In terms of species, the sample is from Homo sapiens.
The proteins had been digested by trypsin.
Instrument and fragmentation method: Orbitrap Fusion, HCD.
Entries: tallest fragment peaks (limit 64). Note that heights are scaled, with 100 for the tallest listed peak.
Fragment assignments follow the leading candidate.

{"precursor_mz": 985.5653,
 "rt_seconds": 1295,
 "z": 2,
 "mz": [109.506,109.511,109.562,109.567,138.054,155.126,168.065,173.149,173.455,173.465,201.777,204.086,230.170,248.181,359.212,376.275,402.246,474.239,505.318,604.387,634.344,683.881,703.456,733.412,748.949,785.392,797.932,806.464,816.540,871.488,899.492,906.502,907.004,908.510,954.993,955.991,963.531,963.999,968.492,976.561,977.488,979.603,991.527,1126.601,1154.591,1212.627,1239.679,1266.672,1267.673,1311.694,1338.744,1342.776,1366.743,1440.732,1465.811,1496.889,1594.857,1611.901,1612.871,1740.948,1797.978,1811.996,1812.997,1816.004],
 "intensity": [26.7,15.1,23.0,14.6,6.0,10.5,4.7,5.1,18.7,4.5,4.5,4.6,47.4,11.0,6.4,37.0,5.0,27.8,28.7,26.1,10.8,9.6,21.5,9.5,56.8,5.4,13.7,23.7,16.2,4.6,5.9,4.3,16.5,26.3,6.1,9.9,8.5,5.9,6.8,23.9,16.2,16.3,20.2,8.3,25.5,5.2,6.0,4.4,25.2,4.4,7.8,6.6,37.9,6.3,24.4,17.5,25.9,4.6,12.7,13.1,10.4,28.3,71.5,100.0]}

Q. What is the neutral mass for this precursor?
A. 1969.116 Da, the result of (m/z minus 1.00728) times 2.

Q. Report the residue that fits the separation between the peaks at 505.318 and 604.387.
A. Taking the difference yields 99.069, in agreement with valine (V), residue mass 99.068.

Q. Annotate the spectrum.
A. y(1) 376.275 | y(2) 505.318 | y(3) 604.387 | y(4) 703.456 | y(5) 816.540 | y(6) 979.603 | y(8) 1496.889 | y(8)^2 748.949 | y(9)^2 806.464 | b(1) 359.212 | b(2) 474.239 | b(4) 991.527 | b(5) 1154.591 | b(6) 1267.673 | b(6)^2 634.344 | b(7) 1366.743 | b(7)^2 683.881 | b(8) 1465.811 | b(8)^2 733.412 | b(9) 1594.857 | b(9)^2 797.932 | a(4) 963.531 | a(5) 1126.601 | a(6) 1239.679 | a(7) 1338.744 | parent-H2O^2 976.561 | whole tag 230.170

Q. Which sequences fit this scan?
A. [+229.1629]-EDC[+57.0215]K[+229.1629]YIVVEK[+229.1629] - 0.99

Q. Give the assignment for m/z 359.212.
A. m/z 359.212 corresponds to b(1), i.e. the first residue (E), charge 1+.

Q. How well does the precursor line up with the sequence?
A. With a calculated m/z of 985.5654, the error comes to -0.1 ppm.

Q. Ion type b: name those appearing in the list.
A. b1, b2, b4, b5, b6, b7, b8 and b9.